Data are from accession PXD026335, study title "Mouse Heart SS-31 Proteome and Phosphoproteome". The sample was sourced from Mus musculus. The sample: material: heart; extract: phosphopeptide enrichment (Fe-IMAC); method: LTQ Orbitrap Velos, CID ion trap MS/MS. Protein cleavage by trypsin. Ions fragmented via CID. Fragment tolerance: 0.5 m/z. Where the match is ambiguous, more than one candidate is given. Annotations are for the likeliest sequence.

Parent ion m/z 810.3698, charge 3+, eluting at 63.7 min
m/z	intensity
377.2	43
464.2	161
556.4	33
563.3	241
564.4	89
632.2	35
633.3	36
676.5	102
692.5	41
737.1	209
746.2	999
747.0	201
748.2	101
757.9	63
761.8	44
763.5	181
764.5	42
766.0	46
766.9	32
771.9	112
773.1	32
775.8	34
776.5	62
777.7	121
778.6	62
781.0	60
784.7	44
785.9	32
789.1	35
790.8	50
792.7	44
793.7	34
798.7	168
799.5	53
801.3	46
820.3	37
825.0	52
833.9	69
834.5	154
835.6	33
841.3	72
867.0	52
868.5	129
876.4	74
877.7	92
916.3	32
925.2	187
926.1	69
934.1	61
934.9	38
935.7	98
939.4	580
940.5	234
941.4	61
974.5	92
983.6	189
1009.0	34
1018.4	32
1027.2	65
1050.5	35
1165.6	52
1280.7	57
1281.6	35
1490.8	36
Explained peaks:
377.2,y3+ +SDR
464.2,y4+ +S
563.3,y5+ +V
676.5,y6+ +I
763.5,y7+ +S
834.5,y8+ +A
935.7,y9+ +T
1050.5,y10+ +D
1165.6,y11+ +D
1280.7,y12+ +D
1490.8,y14+ +PI
746.2,y14++
939.4,b9+
798.7,b15++
833.9,b16++ +A
877.7,b17++ +S
934.1,b18++ +I
983.6,b19++ +V
1027.2,b20++ +S
737.1,y14-H2O++
841.3,b9-H3PO4+
868.5,b17-H2O++
925.2,b18-H2O++
974.5,b19-H2O++
777.7,precursor-H3PO4+++
564.4,y5+ 13C
764.5,y7+ 13C
835.6,y8+ 13C
940.5,b9+ 13C
Proposed peptide: ASSSRSS[+79.9663]PVPIDDDTASIVSSDR
Probability correct: 0.30
Also possible: AS[+79.9663]SSRSSPVPIDDDTASIVSSDR (0.25); ASSS[+79.9663]RSSPVPIDDDTASIVSSDR (0.20); ASS[+79.9663]SRSSPVPIDDDTASIVSSDR (0.15)
From protein: Leucine-rich repeat flightless-interacting protein 2 (Lrrfip2, A0A668KLE1); Residues: 231-253